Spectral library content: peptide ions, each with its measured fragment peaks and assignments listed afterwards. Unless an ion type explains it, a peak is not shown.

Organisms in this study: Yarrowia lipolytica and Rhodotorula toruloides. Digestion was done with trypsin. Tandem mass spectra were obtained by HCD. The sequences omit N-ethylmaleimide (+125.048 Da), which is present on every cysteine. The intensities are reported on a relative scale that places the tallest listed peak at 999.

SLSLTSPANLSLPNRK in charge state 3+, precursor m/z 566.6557
129.102	18	y1-H2O
147.112	20	y1
173.128	799	a2
200.140	25	int NL-CO
201.124	268	b2
228.134	32	int NL
256.129	17	int SPA
270.145	96	b3-H2O
283.141	34	int PAN
284.161	30	int SLT-H2O
288.156	70	b3
302.171	19	int SLT
370.173	18	int SPAN
383.228	25	b4-H2O
514.312	204	y4
546.321	19	y10-H2O++
555.328	440	y10++
560.652	41	p-H2O+++
598.844	247	y11++
627.401	48	y5
640.363	30	y12-H2O++
649.368	461	y12++
705.909	159	y13++
714.427	140	y6
740.423	102	y14-H2O++
740.916	23	y14-NH3++
749.426	999	y14++
827.510	42	y7
941.556	77	y8
1012.584	34	y9
1109.646	175	y10
1196.675	49	y11
1297.719	35	y12
Conf.: 99%

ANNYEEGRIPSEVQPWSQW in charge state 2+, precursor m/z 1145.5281
159.090	22	imm. W
216.096	170	int SQ
256.143	67	int PW-CO
284.137	146	int PW
315.143	104	y2-H2O
316.127	102	y2-NH3
333.153	74	y2
353.160	51	int PWS-H2O
371.170	96	int PWS
403.159	35	y3-NH3
420.187	77	y3
463.198	29	b4
499.228	178	int QPWS
606.263	39	y4
685.319	41	y5-H2O
686.296	59	y5-NH3
703.318	670	y5
813.365	85	y6-H2O
831.379	108	y6
934.401	165	b8
935.926	41	b16++
1019.488	137	a9
1034.477	39	b18-H2O++
1047.481	376	b9
1127.514	37	b10-NH3
1136.525	47	p-H2O++
1226.552	30	y10-NH3
1231.567	34	b11
1243.574	149	y10
1360.605	179	b12
1459.674	281	b13
1559.736	181	a14
1569.756	54	y13
1587.734	999	b14
1698.841	46	y14
1870.864	71	b16
1957.906	35	b17
Conf.: 99%

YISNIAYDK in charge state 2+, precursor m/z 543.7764
129.102	123	y1-H2O
130.086	41	y1-NH3
136.075	428	imm. Y
147.112	71	y1
200.139	23	int NI-CO
202.083	34	int SN
228.133	18	int NI
249.160	681	a2
262.140	49	y2
277.155	100	b2
315.166	57	int ISN
386.205	33	int SNIA
425.205	74	y3
496.242	96	y4
609.327	62	y5
723.373	57	y6
810.404	999	y7
923.489	139	y8
Conf.: 99%

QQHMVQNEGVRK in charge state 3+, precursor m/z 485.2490
110.070	154	imm. H
129.102	89	y1-H2O
303.643	92	b5-H2O++
367.673	86	b6-H2O++
376.174	107	b3-H2O
377.161	128	b3-NH3
394.185	83	b3
399.877	96	y10+++
407.216	96	y7-NH3++
459.303	457	y4
479.245	621	p-H2O+++
479.573	999	p-NH3+++
507.213	187	b4-H2O
508.197	180	b4-NH3
525.218	114	b4
588.346	157	y5
599.308	368	y10++
606.282	115	b5-H2O
607.265	232	b5-NH3
702.389	350	y6
813.421	129	y7-NH3
830.451	164	y7
Conf.: 99%